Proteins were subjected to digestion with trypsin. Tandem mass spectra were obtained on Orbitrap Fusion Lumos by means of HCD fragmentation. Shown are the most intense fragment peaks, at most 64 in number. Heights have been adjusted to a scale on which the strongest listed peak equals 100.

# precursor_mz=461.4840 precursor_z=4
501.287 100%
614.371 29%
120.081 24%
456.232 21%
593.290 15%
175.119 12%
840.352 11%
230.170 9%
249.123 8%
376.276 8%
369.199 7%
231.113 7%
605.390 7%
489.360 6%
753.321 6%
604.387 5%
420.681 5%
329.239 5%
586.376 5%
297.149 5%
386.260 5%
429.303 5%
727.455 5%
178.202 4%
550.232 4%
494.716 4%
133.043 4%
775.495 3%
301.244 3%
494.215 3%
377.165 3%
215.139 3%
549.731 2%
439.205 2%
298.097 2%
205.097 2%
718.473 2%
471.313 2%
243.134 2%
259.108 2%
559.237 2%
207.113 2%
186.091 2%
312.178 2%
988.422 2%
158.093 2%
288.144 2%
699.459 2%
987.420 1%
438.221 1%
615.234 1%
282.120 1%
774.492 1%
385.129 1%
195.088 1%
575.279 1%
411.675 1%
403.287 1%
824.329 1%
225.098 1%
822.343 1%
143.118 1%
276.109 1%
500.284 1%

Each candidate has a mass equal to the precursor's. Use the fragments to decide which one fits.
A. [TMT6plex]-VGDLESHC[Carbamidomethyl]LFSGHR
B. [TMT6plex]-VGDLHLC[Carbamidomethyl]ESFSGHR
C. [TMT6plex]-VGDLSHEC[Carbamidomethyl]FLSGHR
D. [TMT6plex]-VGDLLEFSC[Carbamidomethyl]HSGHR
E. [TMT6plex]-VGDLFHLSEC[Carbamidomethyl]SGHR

Answer: D ([TMT6plex]-VGDLLEFSC[Carbamidomethyl]HSGHR). How many b and y ions does each candidate match? 8 for A, 8 for B, 8 for C, 17 for D and 8 for E.

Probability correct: 0.99
Fragment matches: 120.081 (imm F); 133.043 (imm C(cam)); 158.093 (y_1-NH3); 175.119 (y_1); 195.088 (int GH); 215.139 (int LE-CO); 225.098 (int HS); 230.170 (intact tag); 243.134 (int LE); 282.120 (int HSG); 288.144 (y_5-H2O²⁺); 297.149 (y_5²⁺); 298.097 (int C[Carbamidomethyl]H); 301.244 (a_1); 312.178 (y_2); 329.239 (b_1); 369.199 (y_3); 377.165 (y_6²⁺); 385.129 (int SC[Carbamidomethyl]H); 386.260 (b_2); 411.675 (y_7-H2O²⁺); 420.681 (y_7²⁺); 438.221 (y_4-H2O); 439.205 (y_4-NH3); 456.232 (y_4); 494.215 (y_8²⁺); 494.716 (y_8²⁺ isotope); 501.287 (b_3); 549.731 (y_9-H2O²⁺); 575.279 (y_5-H2O); 586.376 (a_4); 593.290 (y_5); 614.371 (b_4); 699.459 (a_5); 727.455 (b_5); 753.321 (y_6); 822.343 (y_7-H2O); 840.352 (y_7); 987.420 (y_8); 988.422 (y_8 isotope)